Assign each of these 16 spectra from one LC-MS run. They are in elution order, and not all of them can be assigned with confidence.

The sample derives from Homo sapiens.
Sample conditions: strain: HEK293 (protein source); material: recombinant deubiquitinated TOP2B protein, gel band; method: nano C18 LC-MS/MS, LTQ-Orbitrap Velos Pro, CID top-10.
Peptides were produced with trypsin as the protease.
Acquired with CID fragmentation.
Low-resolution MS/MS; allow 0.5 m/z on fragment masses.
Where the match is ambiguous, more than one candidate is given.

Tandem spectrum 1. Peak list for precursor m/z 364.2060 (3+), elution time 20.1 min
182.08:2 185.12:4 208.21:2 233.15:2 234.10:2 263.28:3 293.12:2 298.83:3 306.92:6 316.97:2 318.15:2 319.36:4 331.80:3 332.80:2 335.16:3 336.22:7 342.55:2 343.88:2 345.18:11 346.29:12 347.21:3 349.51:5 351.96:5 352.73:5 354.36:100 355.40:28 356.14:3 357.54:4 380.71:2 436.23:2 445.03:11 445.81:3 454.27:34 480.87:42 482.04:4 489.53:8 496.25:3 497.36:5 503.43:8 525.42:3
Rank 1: LAQAE(-h2o)AAGLHK, probability 85%
Ion assignments:
185.12: b2
345.18: y7-H2O^2+
354.36: y7^2+
445.03: y9-H2O^2+
454.27: y4
525.42: y5

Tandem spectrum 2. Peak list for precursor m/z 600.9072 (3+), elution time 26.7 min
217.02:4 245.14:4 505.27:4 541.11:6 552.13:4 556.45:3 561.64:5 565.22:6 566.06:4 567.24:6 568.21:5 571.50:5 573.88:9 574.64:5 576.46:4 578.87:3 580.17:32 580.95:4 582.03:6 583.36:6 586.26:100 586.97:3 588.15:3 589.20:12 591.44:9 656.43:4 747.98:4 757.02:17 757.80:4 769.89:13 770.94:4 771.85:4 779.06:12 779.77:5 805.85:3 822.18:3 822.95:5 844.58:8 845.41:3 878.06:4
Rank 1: IMIM(ox)TDQDQDGSHIK and an iron(III) ion in place of three protons (+52.911 Da), position not fixed by the fragments, probability 35%
Ion assignments:
245.14: b2
505.27: b4
589.20: y10-H2O^2+ or b5-NH3
656.43: y6
769.89: y13-H2O^2+
779.06: y13^2+
844.58: y14^2+

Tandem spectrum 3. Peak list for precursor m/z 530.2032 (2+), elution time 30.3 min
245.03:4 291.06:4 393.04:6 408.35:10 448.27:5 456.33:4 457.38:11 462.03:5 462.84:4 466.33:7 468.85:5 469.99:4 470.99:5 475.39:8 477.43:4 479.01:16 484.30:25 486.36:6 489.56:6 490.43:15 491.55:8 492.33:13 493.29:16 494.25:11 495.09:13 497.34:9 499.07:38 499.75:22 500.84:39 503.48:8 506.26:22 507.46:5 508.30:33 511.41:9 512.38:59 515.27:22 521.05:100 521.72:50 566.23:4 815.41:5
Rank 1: not identified

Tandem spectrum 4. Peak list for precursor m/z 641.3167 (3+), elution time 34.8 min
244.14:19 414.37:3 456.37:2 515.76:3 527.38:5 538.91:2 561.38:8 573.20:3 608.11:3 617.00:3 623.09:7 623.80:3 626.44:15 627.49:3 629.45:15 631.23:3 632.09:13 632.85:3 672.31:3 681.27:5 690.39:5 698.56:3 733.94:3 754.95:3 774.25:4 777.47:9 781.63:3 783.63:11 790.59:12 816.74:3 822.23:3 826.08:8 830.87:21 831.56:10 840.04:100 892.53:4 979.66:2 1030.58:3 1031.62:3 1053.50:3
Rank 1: KVVEAVN(deam)SDSDSEFGIPK, probability 90%
Ion assignments:
244.14: y2
414.37: y4
456.37: b4
515.76: b10^2+
527.38: b5
561.38: y5
617.00: b12^2+
626.44: b6
627.49: b6 iso1
681.27: b13^2+
690.39: y6
698.56: y13^2+
733.94: y14^2+
754.95: b14^2+
777.47: y7
783.63: b15^2+
830.87: b16-H2O^2+
840.04: b16^2+
892.53: y8
979.66: y9
1030.58: b10
1031.62: b10 iso1

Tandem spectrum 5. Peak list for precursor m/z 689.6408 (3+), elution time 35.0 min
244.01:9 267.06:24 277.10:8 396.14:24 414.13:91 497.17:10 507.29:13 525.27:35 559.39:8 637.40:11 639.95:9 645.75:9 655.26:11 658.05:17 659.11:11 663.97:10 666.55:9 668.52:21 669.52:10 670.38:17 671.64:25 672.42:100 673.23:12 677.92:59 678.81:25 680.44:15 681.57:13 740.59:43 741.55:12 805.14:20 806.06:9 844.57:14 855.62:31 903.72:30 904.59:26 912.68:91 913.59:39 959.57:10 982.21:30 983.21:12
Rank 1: NENTEGSPQEDGVELEGLK plus a sodium ion in place of a proton (+21.982 Da), site not determined, probability 40%
Ion assignments:
244.01: b2
559.39: y5
668.52: y12^2+
670.38: y6-H2O
740.59: y14^2+
805.14: y15^2+
844.57: y8
855.62: y16^2+
912.68: y17^2+
959.57: y9

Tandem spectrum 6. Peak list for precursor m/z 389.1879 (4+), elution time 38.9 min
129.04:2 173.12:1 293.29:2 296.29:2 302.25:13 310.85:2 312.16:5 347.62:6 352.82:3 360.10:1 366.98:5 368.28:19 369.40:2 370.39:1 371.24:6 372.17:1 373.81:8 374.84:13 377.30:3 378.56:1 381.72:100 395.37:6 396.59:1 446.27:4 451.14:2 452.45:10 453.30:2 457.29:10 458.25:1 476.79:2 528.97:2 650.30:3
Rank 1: none found

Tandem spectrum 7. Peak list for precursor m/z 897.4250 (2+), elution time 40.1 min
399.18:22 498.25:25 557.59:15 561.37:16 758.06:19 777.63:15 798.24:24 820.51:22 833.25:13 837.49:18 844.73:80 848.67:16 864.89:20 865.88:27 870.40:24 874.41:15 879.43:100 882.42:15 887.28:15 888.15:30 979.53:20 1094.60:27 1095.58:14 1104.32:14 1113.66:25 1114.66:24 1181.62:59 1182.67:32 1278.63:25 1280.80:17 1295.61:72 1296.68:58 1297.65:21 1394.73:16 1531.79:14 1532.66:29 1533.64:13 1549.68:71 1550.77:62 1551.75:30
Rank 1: VVEAVN(deam)SDSDSEFGIPK, probability 90%; alternatively VVEAVNSDSDSEFGIPK selected as M+1, probability 5%
Ion assignments (top candidate):
399.18: b4
498.25: b5
561.37: y5
777.63: y7
874.41: y8-H2O or a9
888.15: parent-H2O^2+
979.53: y9
1094.60: y10
1095.58: y10 iso1
1181.62: y11
1182.67: y11 iso1
1278.63: y12-H2O
1296.68: y12
1297.65: y12 iso1
1532.66: b15-H2O
1533.64: b15-H2O iso1

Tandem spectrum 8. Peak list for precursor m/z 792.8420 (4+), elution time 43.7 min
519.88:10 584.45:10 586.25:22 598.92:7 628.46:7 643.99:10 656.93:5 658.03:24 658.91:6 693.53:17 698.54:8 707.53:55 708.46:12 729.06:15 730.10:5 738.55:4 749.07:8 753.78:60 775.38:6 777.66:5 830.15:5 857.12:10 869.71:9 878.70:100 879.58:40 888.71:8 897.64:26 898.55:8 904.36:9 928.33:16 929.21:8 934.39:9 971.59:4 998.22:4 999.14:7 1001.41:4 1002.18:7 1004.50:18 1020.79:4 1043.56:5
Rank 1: ASPITNDGEDEFVPSDGLDKDEYTFSPGK with a calcium ion in place of two protons (+37.947 Da); the site is not settled, probability 40%
Ion assignments:
519.88: b10^2+
584.45: b6 or b11^2+
586.25: y16^3+ or y10^2+
643.99: y11^2+
707.53: b13^2+
729.06: y13^2+
830.15: y15^2+
857.12: b16^2+
878.70: y16^2+
928.33: y8 or y17^2+
934.39: y25^3+
1001.41: y18^2+
1043.56: y9

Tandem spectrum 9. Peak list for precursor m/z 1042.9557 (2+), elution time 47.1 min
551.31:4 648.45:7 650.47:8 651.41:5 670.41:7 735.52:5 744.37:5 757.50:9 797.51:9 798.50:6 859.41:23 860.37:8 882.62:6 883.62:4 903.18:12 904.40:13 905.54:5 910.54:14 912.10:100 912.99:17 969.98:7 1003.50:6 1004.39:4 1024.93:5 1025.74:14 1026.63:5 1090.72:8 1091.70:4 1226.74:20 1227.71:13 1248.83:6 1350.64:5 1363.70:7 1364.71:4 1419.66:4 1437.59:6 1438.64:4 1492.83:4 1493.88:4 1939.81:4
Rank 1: no peptide assigned

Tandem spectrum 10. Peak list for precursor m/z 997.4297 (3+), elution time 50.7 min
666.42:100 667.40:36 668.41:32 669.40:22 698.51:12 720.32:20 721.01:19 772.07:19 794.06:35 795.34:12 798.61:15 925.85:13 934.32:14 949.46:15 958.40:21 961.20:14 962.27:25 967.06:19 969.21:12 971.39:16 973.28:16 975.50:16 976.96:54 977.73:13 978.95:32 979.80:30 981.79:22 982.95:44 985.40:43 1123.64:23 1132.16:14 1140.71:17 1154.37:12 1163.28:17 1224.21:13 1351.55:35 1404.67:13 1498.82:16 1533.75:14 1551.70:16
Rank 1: KTSFDQDSDVDIFPSDFPTEPPSLPR with an iron(III) ion in place of three protons (+52.911 Da); the site is not settled, probability 40%
Ion assignments:
666.42: y6
667.40: y6 iso1
720.32: y13^2+
794.06: y14^2+
795.34: y7
934.32: y16^2+
1123.64: b10 or y10-NH3
1140.71: y10
1163.28: b20^2+
1404.67: b12
1533.75: b13-H2O
1551.70: b13

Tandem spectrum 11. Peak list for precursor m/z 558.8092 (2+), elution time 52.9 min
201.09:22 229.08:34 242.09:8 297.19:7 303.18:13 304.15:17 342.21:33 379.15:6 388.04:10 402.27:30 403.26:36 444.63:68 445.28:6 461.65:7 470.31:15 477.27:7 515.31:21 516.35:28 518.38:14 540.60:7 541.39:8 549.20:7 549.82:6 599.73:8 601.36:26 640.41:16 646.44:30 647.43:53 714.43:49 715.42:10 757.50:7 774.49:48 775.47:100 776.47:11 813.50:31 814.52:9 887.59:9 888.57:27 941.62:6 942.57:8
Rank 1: DLIQMLVQ(deam)R, probability 95%
Ion assignments:
201.09: a2
229.08: b2
304.15: y2
342.21: b3
403.26: y3
444.63: y7^2+
470.31: b4
516.35: y4
549.82: parent-H2O^2+
601.36: b5
647.43: y5
714.43: b6
715.42: b6 iso1
757.50: y6-H2O
775.47: y6
776.47: y6 iso1
813.50: b7
814.52: b7 iso1
888.57: y7
942.57: b8

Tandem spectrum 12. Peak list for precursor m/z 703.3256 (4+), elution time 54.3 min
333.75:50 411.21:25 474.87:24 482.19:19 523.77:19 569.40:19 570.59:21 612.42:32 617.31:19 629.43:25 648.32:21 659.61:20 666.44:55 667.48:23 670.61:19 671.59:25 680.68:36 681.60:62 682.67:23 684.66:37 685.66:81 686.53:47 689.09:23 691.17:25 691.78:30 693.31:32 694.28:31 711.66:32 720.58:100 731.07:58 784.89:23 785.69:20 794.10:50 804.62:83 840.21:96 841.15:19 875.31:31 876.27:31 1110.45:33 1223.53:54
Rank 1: TSFDQDSDVDIFPSDFPTEPPSLPR selected as M+1, probability 90%
Ion assignments:
333.75: y6^2+
569.40: y5
648.32: y6-H2O
666.44: y6
667.48: y6 iso1
685.66: b12^2+
720.58: y13^2+
784.89: y14-H2O^2+
794.10: y14^2+
1110.45: b10
1223.53: b11

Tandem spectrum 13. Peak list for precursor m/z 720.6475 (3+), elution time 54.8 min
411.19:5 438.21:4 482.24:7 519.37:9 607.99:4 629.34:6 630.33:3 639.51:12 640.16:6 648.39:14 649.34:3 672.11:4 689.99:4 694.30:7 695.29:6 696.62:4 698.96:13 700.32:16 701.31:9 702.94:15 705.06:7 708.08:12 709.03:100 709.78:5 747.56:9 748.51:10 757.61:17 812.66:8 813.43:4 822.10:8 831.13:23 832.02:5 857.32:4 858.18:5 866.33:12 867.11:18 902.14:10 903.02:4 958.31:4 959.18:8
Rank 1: EDLAAFVEELDKVESQER and an iron(III) ion in place of three protons (+52.911 Da), position not fixed by the fragments, probability 90%
Ion assignments:
411.19: b4-H2O
482.24: b5-H2O
519.37: y4
629.34: b6-H2O
639.51: y16^3+
648.39: y5
649.34: y5 iso1
708.08: y11^2+
747.56: y6
757.61: y12^2+
812.66: b14-H2O^2+
831.13: y13^2+
866.33: y14^2+
902.14: y15^2+

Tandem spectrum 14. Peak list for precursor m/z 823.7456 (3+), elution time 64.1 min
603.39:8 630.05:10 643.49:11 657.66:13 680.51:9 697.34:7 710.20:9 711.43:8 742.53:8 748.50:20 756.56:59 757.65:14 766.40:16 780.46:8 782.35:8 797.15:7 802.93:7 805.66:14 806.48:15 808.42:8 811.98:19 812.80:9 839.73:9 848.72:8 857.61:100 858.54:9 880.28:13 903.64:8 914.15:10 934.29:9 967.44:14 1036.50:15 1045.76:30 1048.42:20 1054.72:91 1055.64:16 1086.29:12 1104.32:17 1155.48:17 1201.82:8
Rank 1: VYVPALIFGQLLTSSNYD(-h2o)DDEK, probability 25%; alternatively VYVPALIFGQLLTSSNYDD(-h2o)DEK, probability 25%; alternatively VYVPALIFGQLLTSSNYDDD(-h2o)EK, probability 25%; alternatively VYVPALIFGQLLTSSNYDDDE(-h2o)K, probability 15%
Ion assignments (top candidate):
603.39: y5
643.49: b6
756.56: b7
757.65: b7 iso1
766.40: y6
857.61: y15^2+
880.28: y7
903.64: b8
914.15: y16^2+
934.29: b17^2+
967.44: y8
1036.50: y9-H2O
1045.76: y19-H2O^2+
1054.72: y19^2+
1104.32: y20^2+
1155.48: y10
1201.82: b11

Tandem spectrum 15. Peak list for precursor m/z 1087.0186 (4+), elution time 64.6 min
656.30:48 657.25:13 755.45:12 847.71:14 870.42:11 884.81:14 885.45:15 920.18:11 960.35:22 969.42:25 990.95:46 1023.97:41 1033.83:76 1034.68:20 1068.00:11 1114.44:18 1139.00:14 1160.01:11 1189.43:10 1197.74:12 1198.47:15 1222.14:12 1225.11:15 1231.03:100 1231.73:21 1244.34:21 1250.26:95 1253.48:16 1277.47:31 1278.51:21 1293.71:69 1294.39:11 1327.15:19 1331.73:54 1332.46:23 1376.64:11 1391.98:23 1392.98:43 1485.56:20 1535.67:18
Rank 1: unassigned

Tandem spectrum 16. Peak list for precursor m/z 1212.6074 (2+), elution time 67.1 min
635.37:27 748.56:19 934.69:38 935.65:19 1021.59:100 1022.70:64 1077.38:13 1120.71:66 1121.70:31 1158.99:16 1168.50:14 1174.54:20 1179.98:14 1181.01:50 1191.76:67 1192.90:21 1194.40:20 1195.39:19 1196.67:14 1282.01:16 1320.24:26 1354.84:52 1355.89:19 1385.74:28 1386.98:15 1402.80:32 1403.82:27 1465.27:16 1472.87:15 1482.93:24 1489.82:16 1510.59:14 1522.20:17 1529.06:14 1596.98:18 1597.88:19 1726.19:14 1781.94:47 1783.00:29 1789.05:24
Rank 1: GTIQELGQNQYAVSGEIFVVDR selected as M+1, probability 40%; alternatively GTIQ(deam)ELGQNQYAVSGEIFVVDR, probability 20%; alternatively GTIQELGQN(deam)QYAVSGEIFVVDR, probability 10%; alternatively GTIQELGQ(deam)NQYAVSGEIFVVDR, probability 10%
Ion assignments (top candidate):
635.37: y5
748.56: y6
934.69: y8
935.65: y8 iso1
1021.59: y9
1022.70: y9 iso1
1120.71: y10
1121.70: y10 iso1
1191.76: y11
1192.90: y11 iso1
1354.84: y12
1355.89: y12 iso1
1385.74: b13-NH3
1402.80: b13
1403.82: b13 iso1
1472.87: b14-NH3
1482.93: y13
1489.82: b14
1596.98: y14
1597.88: y14 iso1
1781.94: y16
1783.00: y16 iso1
1789.05: b17